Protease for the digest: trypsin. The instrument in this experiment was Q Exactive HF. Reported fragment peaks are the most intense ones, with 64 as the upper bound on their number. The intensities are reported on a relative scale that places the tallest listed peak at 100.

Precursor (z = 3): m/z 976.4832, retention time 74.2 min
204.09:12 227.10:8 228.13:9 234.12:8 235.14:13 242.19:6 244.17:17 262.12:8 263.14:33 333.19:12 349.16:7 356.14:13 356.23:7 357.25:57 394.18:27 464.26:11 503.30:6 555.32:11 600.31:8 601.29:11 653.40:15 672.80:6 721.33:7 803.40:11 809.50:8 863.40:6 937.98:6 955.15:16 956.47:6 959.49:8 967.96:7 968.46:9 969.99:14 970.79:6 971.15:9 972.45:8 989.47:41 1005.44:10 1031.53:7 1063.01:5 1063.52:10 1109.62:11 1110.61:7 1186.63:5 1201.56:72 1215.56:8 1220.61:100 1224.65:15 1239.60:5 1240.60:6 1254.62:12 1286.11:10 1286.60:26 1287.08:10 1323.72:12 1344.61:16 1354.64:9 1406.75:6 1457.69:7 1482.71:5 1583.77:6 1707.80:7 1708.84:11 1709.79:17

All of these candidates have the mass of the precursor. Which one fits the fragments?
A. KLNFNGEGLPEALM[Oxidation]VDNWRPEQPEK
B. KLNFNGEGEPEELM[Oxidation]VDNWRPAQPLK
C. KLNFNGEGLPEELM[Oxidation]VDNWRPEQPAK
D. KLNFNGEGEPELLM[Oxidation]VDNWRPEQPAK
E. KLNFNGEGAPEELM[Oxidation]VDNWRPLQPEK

Option B: KLNFNGEGEPEELM[Oxidation]VDNWRPAQPLK. Matched b and y ions: 7 for A, 20 for B, 8 for C, 10 for D and 6 for E.

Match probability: 99%
Annotation: y3 = 357.25, y6 = 653.40, y7 = 809.50, y9 = 1109.62, y9^2+ = 555.32, y10 = 1224.65, y11 = 1323.72, y16^2+ = 969.99, y18^2+ = 1063.01, y22^2+ = 1286.60, b2 = 242.19, b3 = 356.23, b4 = 503.30, b7 = 803.40, b9 = 989.47, b11 = 1215.56, b12 = 1344.61, b12^2+ = 672.80, b13 = 1457.69, b22^2+ = 1286.11, y12-CH4SO = 1406.75, y22-CH4SO^2+ = 1254.62, b5-NH3 = 600.31, b9-NH3 = 972.45, parent-CH4SO^3+ = 955.15, int EPE = 356.14, y18^2+ isotope = 1063.52
Another precursor seems to contribute: NLNEKDYELLC[Carbamidomethyl]LDGTR (2+, m/z 976.97): b2 = 228.13, y3 = 333.19, y6 = 721.33, y10 = 1239.60, y11 = 1354.64